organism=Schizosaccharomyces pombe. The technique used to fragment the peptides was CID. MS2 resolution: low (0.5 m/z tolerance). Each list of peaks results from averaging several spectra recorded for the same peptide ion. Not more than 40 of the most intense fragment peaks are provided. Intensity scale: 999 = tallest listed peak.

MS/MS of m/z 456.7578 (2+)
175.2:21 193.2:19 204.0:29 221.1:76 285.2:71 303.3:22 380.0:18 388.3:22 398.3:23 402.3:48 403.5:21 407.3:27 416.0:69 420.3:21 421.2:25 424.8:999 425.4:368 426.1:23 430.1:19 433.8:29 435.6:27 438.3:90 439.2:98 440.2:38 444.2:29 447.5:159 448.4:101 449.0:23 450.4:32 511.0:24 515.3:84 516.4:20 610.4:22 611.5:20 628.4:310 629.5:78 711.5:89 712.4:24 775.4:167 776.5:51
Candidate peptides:
1. HM[+15.9949]LLVQR (99%)
PTMs: oxidation on M2; Cleavages seen: 6 of 6; Source protein: Uncharacterized protein C1795.12c (SPCC1795.12c, O59776); Residues: 72-78; Species: Schizosaccharomyces pombe
Fragment ions: 175.2 y1; 303.3 y2; 402.3 y3; 515.3 y4; 628.4 y5; 775.4 y6; 388.3 y6^2+; 398.3 b3; 447.5 precursor-18^2+; 516.4 y4 13C; 629.5 y5 13C; 776.5 y6 13C